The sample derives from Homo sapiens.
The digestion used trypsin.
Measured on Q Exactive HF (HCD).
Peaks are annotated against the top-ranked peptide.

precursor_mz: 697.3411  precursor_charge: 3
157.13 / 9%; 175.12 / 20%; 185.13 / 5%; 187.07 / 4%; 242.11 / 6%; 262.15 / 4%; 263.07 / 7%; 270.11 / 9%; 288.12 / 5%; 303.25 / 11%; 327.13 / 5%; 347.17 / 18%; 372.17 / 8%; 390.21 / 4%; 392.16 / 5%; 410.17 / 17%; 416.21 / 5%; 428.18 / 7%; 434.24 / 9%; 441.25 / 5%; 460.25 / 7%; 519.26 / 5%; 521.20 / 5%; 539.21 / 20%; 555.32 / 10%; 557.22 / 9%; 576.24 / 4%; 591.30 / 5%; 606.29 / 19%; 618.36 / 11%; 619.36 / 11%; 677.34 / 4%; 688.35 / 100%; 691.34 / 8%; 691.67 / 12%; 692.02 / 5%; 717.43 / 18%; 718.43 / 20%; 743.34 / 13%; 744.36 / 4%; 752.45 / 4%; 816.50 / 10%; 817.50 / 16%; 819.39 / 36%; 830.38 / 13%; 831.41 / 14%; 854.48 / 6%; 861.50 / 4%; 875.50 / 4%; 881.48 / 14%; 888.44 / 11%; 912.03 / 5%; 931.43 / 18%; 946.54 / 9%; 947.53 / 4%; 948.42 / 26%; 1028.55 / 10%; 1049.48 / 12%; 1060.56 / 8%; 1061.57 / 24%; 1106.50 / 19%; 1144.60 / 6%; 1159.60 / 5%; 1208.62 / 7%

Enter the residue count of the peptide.
19 residues in total.

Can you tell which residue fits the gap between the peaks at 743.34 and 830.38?
Gap: 87.04 | Match: serine (S) | Residue mass: 87.03

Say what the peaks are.
175.12 y1+, 262.15 y2+, 270.11 internal SEA-H2O, 288.12 internal SEA, 372.17 y7++, 390.21 y4+, 441.25 b8++, 519.26 y5+, 606.29 y6+, 691.34 precursor-H2O+++, 691.67 precursor-NH3+++, 743.34 y7+, 752.45 b7+, 830.38 y8+, 881.48 b8+, 931.43 y9+, 1028.55 b9+, 1159.60 b10+

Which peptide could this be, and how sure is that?
  VSLRAPQEFMTSHSEAGSR [99%]